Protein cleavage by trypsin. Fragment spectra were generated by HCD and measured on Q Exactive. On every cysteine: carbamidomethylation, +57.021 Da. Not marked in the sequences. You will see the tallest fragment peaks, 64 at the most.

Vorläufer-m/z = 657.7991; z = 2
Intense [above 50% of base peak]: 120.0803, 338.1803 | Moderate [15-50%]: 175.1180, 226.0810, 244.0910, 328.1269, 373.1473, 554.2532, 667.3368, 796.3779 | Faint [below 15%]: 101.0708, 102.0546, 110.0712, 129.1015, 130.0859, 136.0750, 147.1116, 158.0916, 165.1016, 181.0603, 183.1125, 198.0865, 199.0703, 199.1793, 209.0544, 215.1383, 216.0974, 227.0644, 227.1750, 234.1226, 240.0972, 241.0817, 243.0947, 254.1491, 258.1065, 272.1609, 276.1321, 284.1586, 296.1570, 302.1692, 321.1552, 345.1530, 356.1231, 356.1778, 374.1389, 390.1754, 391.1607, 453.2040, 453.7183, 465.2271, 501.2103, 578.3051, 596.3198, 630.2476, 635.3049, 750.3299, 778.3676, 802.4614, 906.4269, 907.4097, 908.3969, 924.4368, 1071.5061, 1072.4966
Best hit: ENFQELTDYR [99%]
Matched intensity: 71%; Bond coverage: 8 of 9; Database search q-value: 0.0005; Order not shown by the fragments: E1-N2
Peak labels: 338.1803 (y2); 120.0803 (immonium F); 796.3779 (y6); 667.3368 (y5); 244.0910 (b2); 226.0810 (b2-H2O); 554.2532 (y4); 373.1473 (b3-H2O); 175.1180 (y1); 276.1321 (int. FQ); 924.4368 (y7); 136.0750 (immonium Y); 453.2040 (y3); 907.4097 (y7-NH3); 258.1065 (int. QE); 102.0546 (a1); 101.0708 (immonium Q); 1071.5061 (y8); 158.0916 (y1-NH3); 778.3676 (y6-H2O); 227.0644 (b2-NH3); 321.1552 (y2-NH3); 390.1754 (y6-NH3²⁺); 453.7183 (y7-H2O²⁺); 630.2476 (b5-H2O); 216.0974 (a2); 240.0972 (int. QE-H2O); 906.4269 (y7-H2O); 215.1383 (int. LT); 501.2103 (b4-H2O); 391.1607 (b3)